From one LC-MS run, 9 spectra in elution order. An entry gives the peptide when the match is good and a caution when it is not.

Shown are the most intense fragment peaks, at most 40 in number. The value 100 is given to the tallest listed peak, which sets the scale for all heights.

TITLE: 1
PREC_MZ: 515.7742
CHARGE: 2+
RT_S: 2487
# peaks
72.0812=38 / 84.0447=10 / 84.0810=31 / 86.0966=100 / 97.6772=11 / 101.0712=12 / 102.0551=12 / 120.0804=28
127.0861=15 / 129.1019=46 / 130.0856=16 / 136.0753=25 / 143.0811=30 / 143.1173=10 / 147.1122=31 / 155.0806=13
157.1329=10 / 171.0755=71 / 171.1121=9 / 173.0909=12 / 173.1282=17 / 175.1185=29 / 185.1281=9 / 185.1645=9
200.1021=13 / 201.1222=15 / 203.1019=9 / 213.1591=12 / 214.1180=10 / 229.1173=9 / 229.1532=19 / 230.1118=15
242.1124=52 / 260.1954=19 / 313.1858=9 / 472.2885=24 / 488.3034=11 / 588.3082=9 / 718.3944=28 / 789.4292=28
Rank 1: [Delta:H(2)C(2)]-SGAATEVELK (85%)
Fragment ions: imm. V at 72.0812 | imm. E-H2O at 84.0447 | imm. K-NH3 at 84.0810 | imm. L/I at 86.0966 | imm. E at 102.0551 | y1-H2O at 129.1019 | y1-NH3 at 130.0856 | a2 at 143.0811 | y1 at 147.1122 | internal-AT-H2O at 155.0806 | b2 at 171.0755 | internal-AT at 173.0909 | internal-GAA at 200.1021 | internal-EV-CO at 201.1222 | a3 at 214.1180 | internal-EV at 229.1173 | b3 at 242.1124 | y2 at 260.1954 | y4 at 488.3034 | y6 at 718.3944 | y7 at 789.4292

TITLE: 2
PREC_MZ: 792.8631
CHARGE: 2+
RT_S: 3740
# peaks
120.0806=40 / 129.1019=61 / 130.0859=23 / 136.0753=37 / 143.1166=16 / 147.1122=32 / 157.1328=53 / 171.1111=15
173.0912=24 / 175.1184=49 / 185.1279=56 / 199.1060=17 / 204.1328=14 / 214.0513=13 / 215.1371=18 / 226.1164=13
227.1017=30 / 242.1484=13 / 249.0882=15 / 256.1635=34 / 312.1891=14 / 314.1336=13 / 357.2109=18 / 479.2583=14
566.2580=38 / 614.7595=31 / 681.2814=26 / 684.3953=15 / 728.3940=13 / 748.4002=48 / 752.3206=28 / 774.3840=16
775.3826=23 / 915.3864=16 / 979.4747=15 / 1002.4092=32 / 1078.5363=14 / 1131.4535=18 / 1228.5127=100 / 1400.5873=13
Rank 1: AIATPESYADM[Dioxidation]LDR (85%)
Fragment ions: imm. Y at 136.0753 | a2 at 157.1328 | internal-TP-CO at 171.1111 | internal-AT at 173.0912 | y1 at 175.1184 | b2 at 185.1279 | internal-TP at 199.1060 | internal-PE at 227.1017 | b3 at 256.1635 | internal-PES at 314.1336 | b4 at 357.2109 | y4 at 566.2580 | y10²⁺ at 614.7595 | y5 at 681.2814 | y6 at 752.3206 | y7 at 915.3864 | y8 at 1002.4092 | y9 at 1131.4535 | y10 at 1228.5127 | y12 at 1400.5873

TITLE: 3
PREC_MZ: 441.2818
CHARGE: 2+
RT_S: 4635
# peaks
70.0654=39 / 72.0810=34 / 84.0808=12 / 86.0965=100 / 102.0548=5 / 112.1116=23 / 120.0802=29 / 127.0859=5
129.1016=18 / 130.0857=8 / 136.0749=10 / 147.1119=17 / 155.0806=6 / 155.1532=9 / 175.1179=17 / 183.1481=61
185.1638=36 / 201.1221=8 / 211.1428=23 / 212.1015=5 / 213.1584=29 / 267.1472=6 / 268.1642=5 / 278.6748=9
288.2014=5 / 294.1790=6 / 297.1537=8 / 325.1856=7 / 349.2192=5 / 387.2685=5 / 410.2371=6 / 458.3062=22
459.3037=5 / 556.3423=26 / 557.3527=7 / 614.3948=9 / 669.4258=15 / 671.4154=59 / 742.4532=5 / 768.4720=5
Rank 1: [Delta:H(2)C(2)]-LAGGVAVIR (85%)
Fragment ions: imm. V at 72.0810 | imm. L/I at 86.0965 | a1 at 112.1116 | y1 at 175.1179 | a2 at 183.1481 | internal-VI-CO at 185.1638 | b2 at 211.1428 | internal-VI at 213.1584 | b3 at 268.1642 | y2 at 288.2014 | b4 at 325.1856 | y3 at 387.2685 | y4 at 458.3062 | y6 at 614.3948 | y7 at 671.4154 | y8 at 742.4532

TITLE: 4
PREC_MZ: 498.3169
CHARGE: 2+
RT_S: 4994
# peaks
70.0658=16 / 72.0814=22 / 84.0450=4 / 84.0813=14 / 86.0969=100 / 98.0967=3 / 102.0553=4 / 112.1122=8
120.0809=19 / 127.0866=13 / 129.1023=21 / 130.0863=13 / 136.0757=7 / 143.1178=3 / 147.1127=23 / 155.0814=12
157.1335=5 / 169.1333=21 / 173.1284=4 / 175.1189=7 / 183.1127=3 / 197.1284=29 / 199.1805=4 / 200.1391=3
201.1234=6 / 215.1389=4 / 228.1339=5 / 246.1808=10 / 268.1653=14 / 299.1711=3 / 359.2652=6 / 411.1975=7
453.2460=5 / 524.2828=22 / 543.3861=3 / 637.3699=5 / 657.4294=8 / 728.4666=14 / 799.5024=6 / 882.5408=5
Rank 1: [Delta:H(2)C(2)]-LGAANALLVK (70%)
Fragment ions: imm. V at 72.0814 | imm. K-NH3 at 84.0813 | imm. L/I at 86.0969 | a1 at 112.1122 | y1-H2O at 129.1023 | y1-NH3 at 130.0863 | y1 at 147.1127 | a2 at 169.1333 | b2 at 197.1284 | y2 at 246.1808 | b3 at 268.1653 | internal-NAL at 299.1711 | y3 at 359.2652 | b5 at 453.2460 | b6 at 524.2828 | y5 at 543.3861 | b7 at 637.3699 | y6 at 657.4294 | y7 at 728.4666 | y8 at 799.5024

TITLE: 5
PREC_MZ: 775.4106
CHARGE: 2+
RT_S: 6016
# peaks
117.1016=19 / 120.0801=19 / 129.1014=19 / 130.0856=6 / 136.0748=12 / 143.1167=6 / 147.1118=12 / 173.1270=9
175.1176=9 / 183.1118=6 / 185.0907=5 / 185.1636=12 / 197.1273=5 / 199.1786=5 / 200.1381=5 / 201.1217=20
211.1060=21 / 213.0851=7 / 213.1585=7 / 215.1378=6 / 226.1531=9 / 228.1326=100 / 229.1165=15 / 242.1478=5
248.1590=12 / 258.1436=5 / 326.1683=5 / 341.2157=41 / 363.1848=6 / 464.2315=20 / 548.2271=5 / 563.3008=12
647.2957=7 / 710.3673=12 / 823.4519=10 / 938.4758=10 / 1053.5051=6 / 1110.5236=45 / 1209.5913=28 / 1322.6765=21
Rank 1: VQLVGDDLFVTN[Deamidated]TK (99%)
Fragment ions: imm. F at 120.0801 | y1-H2O at 129.1014 | y1-NH3 at 130.0856 | y1 at 147.1118 | internal-VT-CO at 173.1270 | internal-VT-H2O at 183.1118 | internal-LV-CO at 185.1636 | a2 at 200.1381 | internal-VT at 201.1217 | b2-NH3 at 211.1060 | internal-LV at 213.1585 | b2 at 228.1326 | internal-DL at 229.1165 | internal-QL at 242.1478 | y2 at 248.1590 | b3 at 341.2157 | y3 at 363.1848 | y4 at 464.2315 | y5 at 563.3008 | y6 at 710.3673 | y7 at 823.4519 | y8 at 938.4758 | y9 at 1053.5051 | y10 at 1110.5236 | y11 at 1209.5913 | y12 at 1322.6765

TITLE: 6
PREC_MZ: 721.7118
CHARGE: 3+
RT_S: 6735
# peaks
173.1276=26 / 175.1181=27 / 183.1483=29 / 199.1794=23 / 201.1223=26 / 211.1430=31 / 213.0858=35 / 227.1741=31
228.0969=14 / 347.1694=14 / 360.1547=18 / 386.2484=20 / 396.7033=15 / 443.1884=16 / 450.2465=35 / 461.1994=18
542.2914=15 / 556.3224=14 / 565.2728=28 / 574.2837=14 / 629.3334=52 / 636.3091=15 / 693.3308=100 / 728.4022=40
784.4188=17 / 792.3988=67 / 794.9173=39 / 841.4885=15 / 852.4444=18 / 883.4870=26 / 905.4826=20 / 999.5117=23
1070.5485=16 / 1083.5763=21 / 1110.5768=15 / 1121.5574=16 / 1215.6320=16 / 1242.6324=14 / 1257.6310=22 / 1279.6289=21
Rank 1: no peptide assigned

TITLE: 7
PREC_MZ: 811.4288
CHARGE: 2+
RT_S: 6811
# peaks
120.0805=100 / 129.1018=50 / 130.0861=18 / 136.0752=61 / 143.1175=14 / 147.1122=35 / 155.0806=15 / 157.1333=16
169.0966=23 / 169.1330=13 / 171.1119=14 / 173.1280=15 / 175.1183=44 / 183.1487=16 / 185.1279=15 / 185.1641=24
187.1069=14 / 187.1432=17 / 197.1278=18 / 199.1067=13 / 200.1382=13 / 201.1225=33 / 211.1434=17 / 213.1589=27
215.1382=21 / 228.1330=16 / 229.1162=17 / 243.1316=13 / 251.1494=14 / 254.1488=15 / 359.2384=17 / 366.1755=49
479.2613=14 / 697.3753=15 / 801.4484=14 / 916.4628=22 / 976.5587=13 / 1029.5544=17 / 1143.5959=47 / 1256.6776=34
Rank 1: unassigned

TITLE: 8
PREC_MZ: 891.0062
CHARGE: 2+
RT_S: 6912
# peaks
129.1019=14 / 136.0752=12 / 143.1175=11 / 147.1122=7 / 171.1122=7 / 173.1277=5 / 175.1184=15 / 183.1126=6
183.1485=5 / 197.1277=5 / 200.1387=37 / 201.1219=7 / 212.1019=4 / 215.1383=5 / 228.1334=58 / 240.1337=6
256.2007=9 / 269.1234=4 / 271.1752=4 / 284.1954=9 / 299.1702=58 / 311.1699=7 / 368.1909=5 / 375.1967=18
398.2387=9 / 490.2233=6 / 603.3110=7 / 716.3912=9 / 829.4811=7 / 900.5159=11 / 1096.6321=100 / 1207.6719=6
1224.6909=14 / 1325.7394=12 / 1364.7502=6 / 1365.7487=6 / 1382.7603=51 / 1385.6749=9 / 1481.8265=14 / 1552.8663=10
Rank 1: NIAVGTQPVALLLDAER isolated at M+1 (99%)
Fragment ions: internal-AV-CO at 143.1175 | internal-AV at 171.1122 | y1 at 175.1184 | internal-PV at 197.1277 | a2 at 200.1387 | b2 at 228.1334 | a3 at 271.1752 | internal-IAV at 284.1954 | b3 at 299.1702 | y3 at 375.1967 | b4 at 398.2387 | y4 at 490.2233 | y5 at 603.3110 | y6 at 716.3912 | y7 at 829.4811 | y8 at 900.5159 | y10 at 1096.6321 | y11-NH3 at 1207.6719 | y11 at 1224.6909 | y12 at 1325.7394 | y13-H2O at 1364.7502 | y13-H2O 13C at 1365.7487 | y13 at 1382.7603 | y14 at 1481.8265 | y15 at 1552.8663

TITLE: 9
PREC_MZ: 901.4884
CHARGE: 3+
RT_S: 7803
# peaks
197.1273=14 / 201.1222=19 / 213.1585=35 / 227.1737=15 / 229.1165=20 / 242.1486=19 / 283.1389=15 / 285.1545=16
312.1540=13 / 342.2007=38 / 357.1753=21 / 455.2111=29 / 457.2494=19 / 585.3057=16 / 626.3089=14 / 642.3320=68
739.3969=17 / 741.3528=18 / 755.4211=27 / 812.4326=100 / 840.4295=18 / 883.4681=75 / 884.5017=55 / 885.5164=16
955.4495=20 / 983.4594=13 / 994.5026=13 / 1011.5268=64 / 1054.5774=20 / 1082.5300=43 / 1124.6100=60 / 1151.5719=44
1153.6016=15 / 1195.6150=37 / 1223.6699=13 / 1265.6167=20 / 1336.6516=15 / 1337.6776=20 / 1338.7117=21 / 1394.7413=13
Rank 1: LVEVAPN[Deamidated]AIFVLVANPVDVVTYC[Carbamidomethyl]AK (55%); LVEVAPNAIFVLVANPVDVVTYC[Carbamidomethyl]AK isolated at M+1 (35%)
Fragment ions for the leading candidate: y2-NH3 at 201.1222 | b2 at 213.1585 | b3 at 342.2007 | y6 at 741.3528 | y7 at 840.4295 | y8 at 955.4495 | y10 at 1151.5719 | y11 at 1265.6167 | y12 at 1336.6516

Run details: Digestion of the proteins employed trypsin. MS instrument: Q Exactive Plus | fragmentation: HCD.